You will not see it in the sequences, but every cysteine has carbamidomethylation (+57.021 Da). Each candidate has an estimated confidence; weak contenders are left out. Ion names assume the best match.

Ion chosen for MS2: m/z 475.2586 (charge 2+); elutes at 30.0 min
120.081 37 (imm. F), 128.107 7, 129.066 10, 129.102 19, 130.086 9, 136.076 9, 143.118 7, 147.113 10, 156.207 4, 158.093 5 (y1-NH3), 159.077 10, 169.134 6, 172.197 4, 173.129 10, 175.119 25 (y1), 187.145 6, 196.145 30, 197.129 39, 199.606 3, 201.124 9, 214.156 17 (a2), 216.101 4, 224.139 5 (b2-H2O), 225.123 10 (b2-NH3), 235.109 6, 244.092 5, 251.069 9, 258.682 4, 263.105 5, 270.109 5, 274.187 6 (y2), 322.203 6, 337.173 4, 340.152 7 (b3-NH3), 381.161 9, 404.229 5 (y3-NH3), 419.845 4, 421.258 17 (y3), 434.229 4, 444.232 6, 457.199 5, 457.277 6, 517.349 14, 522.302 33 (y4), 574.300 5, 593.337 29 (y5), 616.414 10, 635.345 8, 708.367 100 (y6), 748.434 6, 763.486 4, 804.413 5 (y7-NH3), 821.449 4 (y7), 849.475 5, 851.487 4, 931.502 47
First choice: QIDATFVR [high, 99%]
Chemical formula: C42H68N12O13; Precursor error: -0.2 ppm; Intensity explained: 45%; Backbone bonds with an ion: 7 of 7; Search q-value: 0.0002

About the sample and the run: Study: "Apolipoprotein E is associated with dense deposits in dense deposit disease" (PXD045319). Organism(s): Homo sapiens. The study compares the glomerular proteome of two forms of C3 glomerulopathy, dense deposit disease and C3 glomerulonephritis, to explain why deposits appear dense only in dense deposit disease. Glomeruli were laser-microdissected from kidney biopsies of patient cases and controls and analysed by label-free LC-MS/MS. Recorded for this sample: material: laser-microdissected glomeruli (FFPE kidney biopsy). Enzyme used for proteolysis: trypsin.